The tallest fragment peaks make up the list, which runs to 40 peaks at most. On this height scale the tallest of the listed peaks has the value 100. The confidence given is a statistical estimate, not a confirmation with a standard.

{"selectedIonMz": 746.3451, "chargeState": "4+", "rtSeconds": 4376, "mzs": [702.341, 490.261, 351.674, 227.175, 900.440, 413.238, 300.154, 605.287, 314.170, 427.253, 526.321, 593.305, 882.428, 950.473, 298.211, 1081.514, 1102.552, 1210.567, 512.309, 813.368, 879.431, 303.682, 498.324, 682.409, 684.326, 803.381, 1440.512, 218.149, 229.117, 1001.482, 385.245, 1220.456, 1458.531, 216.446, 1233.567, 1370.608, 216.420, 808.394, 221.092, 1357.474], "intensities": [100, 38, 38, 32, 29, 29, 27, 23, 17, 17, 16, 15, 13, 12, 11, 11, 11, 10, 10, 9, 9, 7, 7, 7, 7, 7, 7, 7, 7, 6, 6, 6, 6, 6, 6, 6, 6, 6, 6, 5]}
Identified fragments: 218.149 y2 +AK | 490.261 y6 | 605.287 y7 +D | 702.341 y8 +P | 351.674 y8++ | 803.381 y9 +T | 900.440 y10 +P | 1001.482 y11 +T | 1233.567 y13 +MT | 227.175 b2 +IL | 298.211 b3 +A | 427.253 b4 +E | 526.321 b5 +V | 682.409 b7 +VG | 684.326 y8-H2O | 882.428 y10-H2O | 498.324 a5 | 221.092 internal-GY | 229.117 internal-EV | 300.154 internal-AEV | 314.170 internal-LAE | 413.238 internal-LAEV
Peptide matches:
1) ILAEVVGYGSNC(+57.02)DAYHMTTPTPDGSGAAK [confident, 99%]
Modified residues: carbamidomethylation on C12
Molecular formula: C127H196N34O45S2
Theoretical neutral mass: 2981.3535 Da
Error: -0.7 ppm
Explained intensity: 75%
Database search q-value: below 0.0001
From protein: 3-oxoacyl-[acyl-carrier-protein] synthase 2 (fabF, A0AAX1K2D4)
Neutral mass: 2981.351 Da
Order not shown by the fragments: V6-G7, Y8-H16, M17-T18, G24-A27, A28-K29

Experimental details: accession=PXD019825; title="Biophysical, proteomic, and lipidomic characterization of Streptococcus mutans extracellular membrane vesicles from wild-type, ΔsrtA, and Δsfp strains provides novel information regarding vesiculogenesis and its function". Organism(s): Streptococcus mutans serotype C. Sample conditions: material: cytoplasmic membrane; medium: Terleckyj defined medium; genotype: wild type. Protein cleavage by trypsin. Instrument for these spectra: Q Exactive HF.